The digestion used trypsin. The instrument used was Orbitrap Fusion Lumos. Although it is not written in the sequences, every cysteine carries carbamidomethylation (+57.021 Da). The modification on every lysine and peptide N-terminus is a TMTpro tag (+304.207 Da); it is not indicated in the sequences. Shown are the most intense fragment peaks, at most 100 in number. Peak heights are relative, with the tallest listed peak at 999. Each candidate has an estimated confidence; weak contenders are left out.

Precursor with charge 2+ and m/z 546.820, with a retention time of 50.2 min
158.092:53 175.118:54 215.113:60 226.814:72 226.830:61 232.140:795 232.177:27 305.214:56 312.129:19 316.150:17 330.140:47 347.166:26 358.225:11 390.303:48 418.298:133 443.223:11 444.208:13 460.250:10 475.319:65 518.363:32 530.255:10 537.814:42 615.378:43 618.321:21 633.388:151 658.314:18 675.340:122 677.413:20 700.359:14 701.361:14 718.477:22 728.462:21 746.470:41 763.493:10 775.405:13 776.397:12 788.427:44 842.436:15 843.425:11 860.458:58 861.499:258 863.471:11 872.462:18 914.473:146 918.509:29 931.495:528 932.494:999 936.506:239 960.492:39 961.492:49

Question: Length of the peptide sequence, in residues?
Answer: Residue count: 8.

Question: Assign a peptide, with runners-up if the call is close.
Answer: LGASLDGR
Est. probability: 99%

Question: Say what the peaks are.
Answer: y(1) (175.12); y(2) (232.14); y(3) (347.17); y(4) (460.25); y(6) (618.32); y(7) (675.34); b(1) (418.30); b(2) (475.32); b(4) (633.39); b(5) (746.47); b(6) (861.50); y(1)-NH3 (158.09); y(2)-NH3 (215.11); y(3)-NH3 (330.14); y(4)-NH3 (443.22); y(5)-NH3 (530.26); y(7)-NH3 (658.31); b(4)-H2O (615.38); b(5)-H2O (728.46); a(1) (390.30); a(3) (518.36); a(5) (718.48); prec-H2O++ (537.81); int. SLD (316.15); tag ion (305.21)